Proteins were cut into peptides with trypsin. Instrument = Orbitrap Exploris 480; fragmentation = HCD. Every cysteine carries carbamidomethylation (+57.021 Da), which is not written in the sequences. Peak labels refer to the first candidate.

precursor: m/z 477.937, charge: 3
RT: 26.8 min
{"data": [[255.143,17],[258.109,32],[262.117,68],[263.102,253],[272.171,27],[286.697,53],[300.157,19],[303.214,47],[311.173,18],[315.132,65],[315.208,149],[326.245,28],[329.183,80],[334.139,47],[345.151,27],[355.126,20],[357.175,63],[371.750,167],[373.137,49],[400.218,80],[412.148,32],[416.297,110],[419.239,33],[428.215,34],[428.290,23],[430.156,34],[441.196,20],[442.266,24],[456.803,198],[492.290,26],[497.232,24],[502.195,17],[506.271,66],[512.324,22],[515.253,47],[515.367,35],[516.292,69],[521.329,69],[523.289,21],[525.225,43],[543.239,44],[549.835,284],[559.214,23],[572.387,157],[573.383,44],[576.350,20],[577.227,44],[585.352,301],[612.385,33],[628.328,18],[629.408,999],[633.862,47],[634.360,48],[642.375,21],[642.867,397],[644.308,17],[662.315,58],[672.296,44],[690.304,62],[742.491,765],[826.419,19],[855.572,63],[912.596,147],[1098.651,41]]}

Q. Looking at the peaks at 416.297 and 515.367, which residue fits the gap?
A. With a residue mass of 99.068, valine (V) matches the gap of 99.070.

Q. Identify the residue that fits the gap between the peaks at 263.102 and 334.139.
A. The difference is 71.037, which corresponds to alanine (A), residue mass 71.037.

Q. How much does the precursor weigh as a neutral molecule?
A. Neutral mass = 3 × (m/z − 1.00728) = 1430.789 Da.

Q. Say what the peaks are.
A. 303.21 = y2 +KR; 416.30 = y3 +L; 515.37 = y4 +V; 572.39 = y5 +G; 286.70 = y5²⁺; 629.41 = y6 +G; 315.21 = y6²⁺; 742.49 = y7 +I; 371.75 = y7²⁺; 855.57 = y8 +I; 428.29 = y8²⁺; 912.60 = y9 +G; 456.80 = y9²⁺; 1098.65 = y11 +GE; 549.84 = y11²⁺; 585.35 = y12²⁺ +A; 642.87 = y13²⁺ +N[Deamidated]; 263.10 = b2 +FN[Deamidated]; 334.14 = b3 +A; 577.23 = b6 +GEG; 690.30 = b7 +I; 612.39 = y6-NH3; 576.35 = y12-H2O²⁺; 633.86 = y13-H2O²⁺; 502.20 = b5-H2O; 559.21 = b6-H2O; 672.30 = b7-H2O; 662.32 = a7; 258.11 = int(AGE); 300.16 = int(EGI); 357.18 = int(GEGI); 373.14 = int(N[Deamidated]AGE); 634.36 = y13-H2O²⁺ 13C

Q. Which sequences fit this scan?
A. FN[Deamidated]AGEGIIGGVLKR 98%

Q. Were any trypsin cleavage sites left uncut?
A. n = 1; after K13.